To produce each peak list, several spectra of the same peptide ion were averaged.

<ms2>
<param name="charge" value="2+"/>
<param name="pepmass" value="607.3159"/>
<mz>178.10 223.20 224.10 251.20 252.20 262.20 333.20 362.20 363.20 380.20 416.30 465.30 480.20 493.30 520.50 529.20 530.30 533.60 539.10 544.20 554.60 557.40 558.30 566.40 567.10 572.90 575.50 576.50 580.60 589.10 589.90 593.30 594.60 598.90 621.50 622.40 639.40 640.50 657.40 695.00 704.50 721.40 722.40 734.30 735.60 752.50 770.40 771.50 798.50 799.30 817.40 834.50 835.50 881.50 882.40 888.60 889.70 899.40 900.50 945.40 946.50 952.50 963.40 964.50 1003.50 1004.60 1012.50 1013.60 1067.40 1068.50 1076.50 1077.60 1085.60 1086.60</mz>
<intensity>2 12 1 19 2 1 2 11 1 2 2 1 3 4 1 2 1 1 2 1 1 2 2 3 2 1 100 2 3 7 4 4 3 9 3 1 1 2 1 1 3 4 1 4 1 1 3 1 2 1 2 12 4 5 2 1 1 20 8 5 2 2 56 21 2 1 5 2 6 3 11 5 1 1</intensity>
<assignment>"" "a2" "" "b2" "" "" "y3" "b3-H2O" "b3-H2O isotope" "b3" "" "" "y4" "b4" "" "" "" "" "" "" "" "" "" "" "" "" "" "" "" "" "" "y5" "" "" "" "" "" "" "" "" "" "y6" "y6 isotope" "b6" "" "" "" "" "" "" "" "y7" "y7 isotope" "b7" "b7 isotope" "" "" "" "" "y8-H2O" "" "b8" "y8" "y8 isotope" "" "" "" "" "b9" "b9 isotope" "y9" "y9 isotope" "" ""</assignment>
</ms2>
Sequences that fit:
1. HIEIQLM(+15.99)ADK (99%)
Calculated mass: 1212.6173 Da
Intensity explained: 47%
Protein's organism: Schizosaccharomyces pombe

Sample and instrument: The origin of the sample is Schizosaccharomyces pombe. Fragmentation technique: CID. Fragment m/z values are accurate only to about 0.5.